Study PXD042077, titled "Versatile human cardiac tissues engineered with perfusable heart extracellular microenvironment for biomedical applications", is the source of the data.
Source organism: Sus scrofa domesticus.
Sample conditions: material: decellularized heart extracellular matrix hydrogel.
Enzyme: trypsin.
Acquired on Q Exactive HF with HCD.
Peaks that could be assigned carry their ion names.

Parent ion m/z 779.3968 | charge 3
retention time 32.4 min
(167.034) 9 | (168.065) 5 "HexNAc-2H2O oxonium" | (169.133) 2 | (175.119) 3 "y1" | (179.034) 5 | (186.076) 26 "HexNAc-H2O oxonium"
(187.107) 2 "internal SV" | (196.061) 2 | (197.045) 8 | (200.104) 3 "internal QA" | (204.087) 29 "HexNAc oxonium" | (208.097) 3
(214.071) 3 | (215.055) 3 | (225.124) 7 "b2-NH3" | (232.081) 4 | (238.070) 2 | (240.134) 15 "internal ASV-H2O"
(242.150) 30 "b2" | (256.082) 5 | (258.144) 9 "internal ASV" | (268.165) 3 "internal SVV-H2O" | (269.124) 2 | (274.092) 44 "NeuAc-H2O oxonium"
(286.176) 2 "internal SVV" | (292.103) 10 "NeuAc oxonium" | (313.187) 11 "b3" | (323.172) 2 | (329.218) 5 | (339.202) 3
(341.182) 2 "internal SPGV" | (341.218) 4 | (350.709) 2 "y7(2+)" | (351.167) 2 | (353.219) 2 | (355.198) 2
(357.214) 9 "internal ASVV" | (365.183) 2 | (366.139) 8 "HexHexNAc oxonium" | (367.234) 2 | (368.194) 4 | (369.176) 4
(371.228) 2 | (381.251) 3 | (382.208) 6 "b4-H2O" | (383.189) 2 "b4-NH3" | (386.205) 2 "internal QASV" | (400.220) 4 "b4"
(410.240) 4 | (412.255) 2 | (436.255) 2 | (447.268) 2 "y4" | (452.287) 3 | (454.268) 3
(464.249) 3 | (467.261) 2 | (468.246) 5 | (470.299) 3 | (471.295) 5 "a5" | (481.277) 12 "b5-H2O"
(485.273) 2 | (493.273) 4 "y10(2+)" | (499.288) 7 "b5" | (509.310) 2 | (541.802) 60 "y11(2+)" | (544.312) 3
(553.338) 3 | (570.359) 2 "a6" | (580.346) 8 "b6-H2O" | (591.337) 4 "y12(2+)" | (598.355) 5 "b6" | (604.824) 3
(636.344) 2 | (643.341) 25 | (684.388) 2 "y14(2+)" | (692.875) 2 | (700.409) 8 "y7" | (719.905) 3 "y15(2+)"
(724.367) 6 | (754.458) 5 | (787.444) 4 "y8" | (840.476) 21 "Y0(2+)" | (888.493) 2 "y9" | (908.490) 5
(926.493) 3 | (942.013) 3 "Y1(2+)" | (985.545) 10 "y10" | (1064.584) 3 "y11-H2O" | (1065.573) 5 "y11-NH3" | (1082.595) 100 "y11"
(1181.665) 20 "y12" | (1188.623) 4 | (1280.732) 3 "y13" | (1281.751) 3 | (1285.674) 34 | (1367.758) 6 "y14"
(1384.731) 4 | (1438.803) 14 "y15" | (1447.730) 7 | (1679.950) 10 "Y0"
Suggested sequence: LQASVVPPTSPGVSGKR + O-linked sugar of composition HexNAc1Hex1NeuAc1 (+656.228 Da) (site open)
P(correct): 0.90
Alternatives: none